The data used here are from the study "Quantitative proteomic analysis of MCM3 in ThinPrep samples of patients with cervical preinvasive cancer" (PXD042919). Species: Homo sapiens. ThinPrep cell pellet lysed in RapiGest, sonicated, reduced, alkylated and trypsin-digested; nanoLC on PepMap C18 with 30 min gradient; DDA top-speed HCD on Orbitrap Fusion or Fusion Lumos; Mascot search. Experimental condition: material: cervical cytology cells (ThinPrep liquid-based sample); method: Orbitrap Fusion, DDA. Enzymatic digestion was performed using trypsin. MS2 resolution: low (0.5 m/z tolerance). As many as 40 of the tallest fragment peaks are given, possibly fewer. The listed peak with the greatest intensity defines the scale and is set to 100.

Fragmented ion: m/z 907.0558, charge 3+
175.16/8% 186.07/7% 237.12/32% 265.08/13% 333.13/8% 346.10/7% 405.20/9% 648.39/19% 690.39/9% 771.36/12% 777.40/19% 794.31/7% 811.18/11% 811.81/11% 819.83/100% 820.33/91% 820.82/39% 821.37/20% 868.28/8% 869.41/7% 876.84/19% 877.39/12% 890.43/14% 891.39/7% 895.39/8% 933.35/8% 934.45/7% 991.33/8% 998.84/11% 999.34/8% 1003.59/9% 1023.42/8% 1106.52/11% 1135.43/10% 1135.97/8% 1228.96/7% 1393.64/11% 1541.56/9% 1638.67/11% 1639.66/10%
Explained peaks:
ion	m/z
y1 +R	175.16
y5	648.39
y8 +EMD	1023.42
y12	1541.56
y12++	771.36
y13 +P	1638.67
y13++	819.83
y14++ +N	876.84
y15++ +L	933.35
y16++ +M	998.84
y18++ +C(+57.02)L	1135.43
b2 +TY	265.08
a2	237.12
y13-H2O++ or y13-NH3++	811.18
y13 isotope	1639.66
ID: TYGQC(+57.02)LMLNPPNFC(+57.02)EMDGQC(+57.02)KR (confidence 90%)
Modifications: carbamidomethylation on C5, carbamidomethylation on C14 and carbamidomethylation on C20
Monoisotopic mass: 2718.1481 Da
Explained intensity: 44%
Cleavages seen: 10 of 21
Protein: Antileukoproteinase (SLPI, P03973)
Species: Homo sapiens
Precursor neutral mass: 2718.146 Da